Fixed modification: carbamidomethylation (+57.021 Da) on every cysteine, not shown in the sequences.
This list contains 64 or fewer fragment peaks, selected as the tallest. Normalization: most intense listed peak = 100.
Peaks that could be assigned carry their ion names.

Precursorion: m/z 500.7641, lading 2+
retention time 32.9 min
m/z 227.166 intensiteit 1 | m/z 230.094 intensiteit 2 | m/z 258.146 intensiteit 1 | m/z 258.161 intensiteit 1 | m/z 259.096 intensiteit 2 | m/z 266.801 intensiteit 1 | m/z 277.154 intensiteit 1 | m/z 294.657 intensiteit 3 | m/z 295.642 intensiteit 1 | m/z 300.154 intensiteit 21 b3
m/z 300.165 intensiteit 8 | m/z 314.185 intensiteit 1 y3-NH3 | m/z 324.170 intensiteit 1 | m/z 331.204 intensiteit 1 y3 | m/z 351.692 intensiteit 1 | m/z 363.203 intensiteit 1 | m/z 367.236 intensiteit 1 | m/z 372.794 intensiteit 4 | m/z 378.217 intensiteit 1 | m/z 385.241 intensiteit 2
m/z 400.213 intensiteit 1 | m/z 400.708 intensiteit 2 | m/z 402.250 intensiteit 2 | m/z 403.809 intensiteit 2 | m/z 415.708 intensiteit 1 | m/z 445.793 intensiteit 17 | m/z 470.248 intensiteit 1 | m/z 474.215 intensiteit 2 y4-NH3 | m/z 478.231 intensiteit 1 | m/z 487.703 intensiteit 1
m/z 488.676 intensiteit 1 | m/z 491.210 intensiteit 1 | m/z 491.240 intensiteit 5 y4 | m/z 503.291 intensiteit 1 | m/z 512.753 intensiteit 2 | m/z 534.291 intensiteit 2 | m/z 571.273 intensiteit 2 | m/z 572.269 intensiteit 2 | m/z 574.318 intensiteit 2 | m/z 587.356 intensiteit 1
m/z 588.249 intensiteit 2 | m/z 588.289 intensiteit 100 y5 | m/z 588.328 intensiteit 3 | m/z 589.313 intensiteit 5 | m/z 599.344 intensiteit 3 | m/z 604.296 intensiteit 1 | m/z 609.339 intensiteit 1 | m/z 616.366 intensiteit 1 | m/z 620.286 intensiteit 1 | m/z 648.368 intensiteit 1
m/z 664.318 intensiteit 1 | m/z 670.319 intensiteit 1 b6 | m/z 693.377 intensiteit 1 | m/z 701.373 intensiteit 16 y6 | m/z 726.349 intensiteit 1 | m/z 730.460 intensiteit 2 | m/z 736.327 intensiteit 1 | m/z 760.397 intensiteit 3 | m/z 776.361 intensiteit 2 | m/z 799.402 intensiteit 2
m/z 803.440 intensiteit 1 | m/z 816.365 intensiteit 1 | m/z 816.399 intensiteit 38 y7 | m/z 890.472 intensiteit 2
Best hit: ALDIPCVGR
Probability: 99%
Elemental formula: C42H73N13O13S | Calculated monoisotopic mass: 999.5172 Da | Error: -3.5 ppm | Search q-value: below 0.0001 | Residues whose order the peaks leave open: A1-L2, V7-R9

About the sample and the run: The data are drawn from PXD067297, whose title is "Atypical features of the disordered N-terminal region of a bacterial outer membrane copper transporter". Source organism: Caulobacter vibrioides NA1000. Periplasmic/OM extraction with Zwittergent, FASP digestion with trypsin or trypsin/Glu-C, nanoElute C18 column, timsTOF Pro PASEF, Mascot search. Sample details: strain: NA1000; medium: PYE. Digestion was done with trypsin. Mass spectrometer: timsTOF Pro.